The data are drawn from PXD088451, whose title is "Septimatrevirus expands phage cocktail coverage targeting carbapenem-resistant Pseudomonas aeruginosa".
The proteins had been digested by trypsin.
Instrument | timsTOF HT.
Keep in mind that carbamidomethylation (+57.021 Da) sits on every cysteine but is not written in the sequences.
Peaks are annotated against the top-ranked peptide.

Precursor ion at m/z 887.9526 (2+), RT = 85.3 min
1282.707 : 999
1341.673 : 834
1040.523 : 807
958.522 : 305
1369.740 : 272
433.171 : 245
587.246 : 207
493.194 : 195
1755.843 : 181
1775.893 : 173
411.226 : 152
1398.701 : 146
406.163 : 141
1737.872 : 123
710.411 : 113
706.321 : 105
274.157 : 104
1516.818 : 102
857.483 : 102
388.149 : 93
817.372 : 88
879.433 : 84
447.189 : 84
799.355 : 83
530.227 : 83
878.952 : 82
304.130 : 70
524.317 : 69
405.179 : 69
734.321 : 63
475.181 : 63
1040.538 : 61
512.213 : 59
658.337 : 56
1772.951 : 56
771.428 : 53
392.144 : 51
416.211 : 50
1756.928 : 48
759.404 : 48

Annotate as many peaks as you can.
y11 at 1282.707, y8 at 958.522, y12 at 1369.740, b4 at 493.194, y3 at 411.226, b3 at 406.163, y6 at 710.411, y13 at 1516.818, y7 at 857.483, b3-H2O at 388.149, b7 at 817.372, precursor-NH3++ at 879.433, b7-H2O at 799.355, precursor-H2O++ at 878.952, y4 at 524.317, b4-H2O at 475.181

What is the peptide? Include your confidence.
EEFSPNLTFSVLYTK
Confidence: 0.99

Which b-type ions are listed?
b3, b4 and b7.

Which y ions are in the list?
y3, y4, y6, y7, y8, y11, y12 and y13.

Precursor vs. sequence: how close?
With a calculated m/z of 887.9485, the error comes to +4.6 ppm.

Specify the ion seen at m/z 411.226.
At m/z 411.226 the ion is y3, which denotes the last 3 residues (YTK), charge 1+.